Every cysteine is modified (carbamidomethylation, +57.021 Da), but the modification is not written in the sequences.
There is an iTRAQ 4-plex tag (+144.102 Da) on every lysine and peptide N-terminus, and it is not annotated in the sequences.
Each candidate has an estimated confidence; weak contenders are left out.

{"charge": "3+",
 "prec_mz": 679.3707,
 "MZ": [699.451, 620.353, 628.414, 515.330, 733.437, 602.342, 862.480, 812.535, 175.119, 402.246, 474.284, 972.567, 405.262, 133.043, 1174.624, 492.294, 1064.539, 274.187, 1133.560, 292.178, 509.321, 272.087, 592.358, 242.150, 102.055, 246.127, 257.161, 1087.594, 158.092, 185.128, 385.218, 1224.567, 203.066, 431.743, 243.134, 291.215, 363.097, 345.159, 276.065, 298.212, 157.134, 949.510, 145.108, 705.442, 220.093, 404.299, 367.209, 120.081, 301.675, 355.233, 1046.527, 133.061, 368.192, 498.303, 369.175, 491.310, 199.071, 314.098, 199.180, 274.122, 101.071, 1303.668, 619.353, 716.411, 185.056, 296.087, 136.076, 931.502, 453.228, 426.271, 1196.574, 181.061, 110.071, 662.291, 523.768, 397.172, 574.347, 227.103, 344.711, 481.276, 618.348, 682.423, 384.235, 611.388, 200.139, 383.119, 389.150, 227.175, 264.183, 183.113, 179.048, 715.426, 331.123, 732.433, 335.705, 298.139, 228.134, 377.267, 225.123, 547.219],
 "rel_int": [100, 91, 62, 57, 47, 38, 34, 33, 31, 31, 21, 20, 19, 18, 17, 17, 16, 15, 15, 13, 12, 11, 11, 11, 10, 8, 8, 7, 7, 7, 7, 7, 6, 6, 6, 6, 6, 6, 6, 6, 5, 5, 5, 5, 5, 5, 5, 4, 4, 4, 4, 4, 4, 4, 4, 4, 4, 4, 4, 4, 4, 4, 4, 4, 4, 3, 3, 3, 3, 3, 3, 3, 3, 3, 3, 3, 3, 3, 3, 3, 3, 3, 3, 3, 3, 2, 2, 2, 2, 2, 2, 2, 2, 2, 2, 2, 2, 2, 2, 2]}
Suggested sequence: FLSQIESDCLALLQVR
Certainty: 0.99
PTMs: only the fixed ones
Molecular formula: C87[13C]3H150N23[15N]O27S
Calculated mass: 2035.0894 Da
Mass error: +0.4 ppm
Explained intensity: 85%
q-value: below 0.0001
Protein match: Hexokinase-2 (Hk2, O08528)
Precursor neutral mass: 2035.090 Da
Stretches of unproven order: none
What each peak is: 101.071 (imm Q), 102.055 (imm E), 120.081 (imm F), 133.043 (imm C(cam)), 145.108 (cleaved tag), 157.134 (internal-LA-CO), 158.092 (y1-NH3), 175.119 (y1), 185.056 (internal-SD-H2O), 185.128 (internal-LA), 199.180 (internal-LL-CO), 200.139 (internal-QV-CO), 203.066 (internal-SD), 225.123 (internal-IE-H2O), 227.175 (internal-LL), 228.134 (internal-QV), 242.150 (internal-QI), 243.134 (internal-IE), 246.127 (internal-CL-CO), 257.161 (y2-NH3), 264.183 (a1), 274.122 (internal-CL), 274.187 (y2), 276.065 (internal-DC), 292.178 (b1), 298.212 (internal-LAL), 345.159 (internal-CLA), 355.233 (internal-LLQ), 363.097 (internal-SDC), 377.267 (a2), 384.235 (y3-H2O), 385.218 (y3-NH3), 389.150 (internal-DCL), 402.246 (y3), 405.262 (b2), 426.271 (internal-ALLQ), 474.284 (b3-H2O), 492.294 (b3), 498.303 (y4-NH3), 515.330 (y4), 592.358 (a4), 602.342 (b4-H2O), 611.388 (y5-NH3), 620.353 (b4), 628.414 (y5), 682.423 (y6-NH3), 699.451 (y6), 705.442 (a5), 715.426 (b5-H2O), 716.411 (b5-NH3), 733.437 (b5), 812.535 (y7), 862.480 (b6), 931.502 (b7-H2O), 949.510 (b7), 972.567 (y8), 1046.527 (b8-H2O), 1064.539 (b8), 1087.594 (y9), 1174.624 (y10), 1196.574 (a9), 1224.567 (b9), 1303.668 (y11)

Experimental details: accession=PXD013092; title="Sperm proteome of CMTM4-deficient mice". In terms of species, the sample is from Mus musculus. Sample details: material: sperm; itraq mix: Cmtm4 knockout and wild type. Protein cleavage by trypsin. The instrument used was Q Exactive.